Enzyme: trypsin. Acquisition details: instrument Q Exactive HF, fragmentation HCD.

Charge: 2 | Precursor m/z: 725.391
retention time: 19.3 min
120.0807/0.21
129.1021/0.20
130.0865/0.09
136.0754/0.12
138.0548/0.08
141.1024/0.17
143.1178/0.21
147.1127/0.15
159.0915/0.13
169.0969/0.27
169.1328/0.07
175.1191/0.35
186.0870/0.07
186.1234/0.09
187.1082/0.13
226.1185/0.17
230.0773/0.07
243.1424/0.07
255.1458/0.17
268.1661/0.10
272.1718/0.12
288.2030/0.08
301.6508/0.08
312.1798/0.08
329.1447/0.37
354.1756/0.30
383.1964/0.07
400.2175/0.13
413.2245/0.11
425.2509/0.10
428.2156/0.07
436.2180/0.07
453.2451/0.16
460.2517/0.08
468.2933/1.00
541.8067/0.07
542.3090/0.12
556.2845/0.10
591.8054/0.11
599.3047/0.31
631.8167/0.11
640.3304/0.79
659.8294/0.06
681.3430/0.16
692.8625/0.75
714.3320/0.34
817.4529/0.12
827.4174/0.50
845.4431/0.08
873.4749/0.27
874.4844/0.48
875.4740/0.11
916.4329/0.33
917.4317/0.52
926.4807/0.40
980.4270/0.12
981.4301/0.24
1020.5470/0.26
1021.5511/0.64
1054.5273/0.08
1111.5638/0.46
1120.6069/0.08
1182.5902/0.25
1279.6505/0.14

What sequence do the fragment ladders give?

The precursor has m/z 725.391 and charge 2+, which gives a neutral mass of 1448.767 Da.

From a start of water plus a proton (19.018), the y ions read from the C-terminal end:
y1 175.1191: +156.1013 = R
y2 312.1798: +137.0607 = H
y3 413.2245: +101.0447 = T
y4 599.3047: +186.0802 = W
y5 714.3320: +115.0273 = D
y6 827.4174: +113.0854 = L/I
y7 926.4807: +99.0633 = V
y9 1111.5638: +185.0831 = a gap that fits A + N, or G + Q (order open)
y10 1182.5902: +71.0264 = A
y11 1279.6505: +97.0603 = P
From: last y ion; to: whole peptide (MH+); difference: 170.12 = a gap that fits A + V, or G + L/I (order open)

These steps get as far as <170.12>PA<185.0831>VLDWTHR, leaving the gaps open. Any L could be I.

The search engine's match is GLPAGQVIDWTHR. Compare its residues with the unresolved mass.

GL accounts for the 170.12 gap (calc. 170.106).
GQ accounts for the 185.0831 gap (calc. 185.080).
Peptide mass: 1448.752 Da (calculated).

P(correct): 90%
Assignments: 175.12 y(1); 312.18 y(2); 413.22 y(3); 599.30 y(4); 714.33 y(5); 827.42 y(6); 926.48 y(7); 1111.56 y(9); 556.28 y(9)^2; 1182.59 y(10); 591.81 y(10)^2; 1279.65 y(11); 640.33 y(11)^2; 268.17 b(3); 631.82 y(11)-17^2; 143.12 a(2); 226.12 internal PAG; 354.18 internal PAGQ; 453.25 internal PAGQV; 159.09 imm W